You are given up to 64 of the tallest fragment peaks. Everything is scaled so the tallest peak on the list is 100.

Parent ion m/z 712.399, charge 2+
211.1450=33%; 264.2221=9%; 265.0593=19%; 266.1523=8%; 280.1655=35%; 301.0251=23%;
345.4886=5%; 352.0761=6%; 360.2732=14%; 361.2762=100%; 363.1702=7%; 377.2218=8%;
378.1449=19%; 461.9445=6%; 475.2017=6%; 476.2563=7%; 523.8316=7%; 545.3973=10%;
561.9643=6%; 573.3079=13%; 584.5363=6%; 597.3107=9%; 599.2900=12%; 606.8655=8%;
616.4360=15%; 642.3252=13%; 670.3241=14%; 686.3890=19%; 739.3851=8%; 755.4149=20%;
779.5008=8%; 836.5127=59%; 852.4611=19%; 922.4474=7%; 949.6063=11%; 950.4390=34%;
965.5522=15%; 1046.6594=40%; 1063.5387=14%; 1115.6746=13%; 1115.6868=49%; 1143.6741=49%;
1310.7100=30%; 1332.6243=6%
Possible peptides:
1) IPS[Phospho]PLGYAAIPIK[Label:2H(4)], 0.99
Molecular formula: C65H103[2H]4N14O19P
Intensity explained: 64%
Bonds covered: 11 of 12
Source protein: Ribosomal RNA-processing protein 7 homolog A (RRP7A, Q9Y3A4)
Position in protein: 17-29
Order not fixed by the main ion series: I12-K13
Peaks accounted for: b2 211.1450, y2 264.2221, PS[Phospho] internal 265.0593, b3-H3PO4 280.1655, y3 361.2762, GYAA internal 363.1702, b4-H3PO4 377.2218, b3 378.1449, b4 475.2017, y10++ 523.8316, y5 545.3973, PLGYAA internal 573.3079, y12-H3PO4++ 606.8655, y6 616.4360, y7 779.5008, y8 836.5127, b9-H3PO4 852.4611, a9 922.4474, y9 949.6063, b9 950.4390, b10-H3PO4 965.5522, y10 1046.6594, y11-H3PO4 1115.6746, y12 1310.7100

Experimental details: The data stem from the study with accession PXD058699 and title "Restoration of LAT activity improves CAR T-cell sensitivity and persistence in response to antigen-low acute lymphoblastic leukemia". Sample organism: Homo sapiens. Protease: trypsin. The measurements were made on Q Exactive HF-X. Processing: isotope clusters collapsed and converted to charge 1; other peaks left as measured.